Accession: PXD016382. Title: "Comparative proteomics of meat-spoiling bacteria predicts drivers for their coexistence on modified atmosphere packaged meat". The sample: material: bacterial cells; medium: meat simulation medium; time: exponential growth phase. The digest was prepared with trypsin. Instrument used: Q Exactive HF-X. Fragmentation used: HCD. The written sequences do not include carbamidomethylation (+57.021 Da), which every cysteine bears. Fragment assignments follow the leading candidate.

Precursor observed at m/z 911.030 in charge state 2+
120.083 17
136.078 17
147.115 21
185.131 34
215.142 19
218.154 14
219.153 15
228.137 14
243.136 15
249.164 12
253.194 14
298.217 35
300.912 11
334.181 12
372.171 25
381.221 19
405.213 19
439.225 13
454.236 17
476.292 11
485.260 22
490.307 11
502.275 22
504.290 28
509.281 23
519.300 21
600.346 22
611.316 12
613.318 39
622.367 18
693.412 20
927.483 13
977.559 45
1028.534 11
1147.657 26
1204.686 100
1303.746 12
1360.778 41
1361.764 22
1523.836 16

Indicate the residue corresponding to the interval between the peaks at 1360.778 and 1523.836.
Measured gap 163.058 versus residue mass 163.063: a match to tyrosine (Y).

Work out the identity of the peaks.
147.115: y1
218.154: y2
381.221: y3
509.281: y4
622.367: y5
693.412: y6
977.559: y9
1147.657: y11
1204.686: y12
1303.746: y13
1360.778: y14
1523.836: y15
185.131: b2
298.217: b3
228.137: int NL
334.181: int IYG
136.078: immonium Y

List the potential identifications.
LAIYGVGGLGNLALQYAK (99%)

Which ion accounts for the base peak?
You are looking at y12 at m/z 1204.686, which corresponds to the last 12 residues (GGLGNLALQYAK), charge 1+.

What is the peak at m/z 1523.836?
The peak at m/z 1523.836 is the ion y15, which here means the last 15 residues (YGVGGLGNLALQYAK), charge 1+.

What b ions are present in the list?
b2 and b3.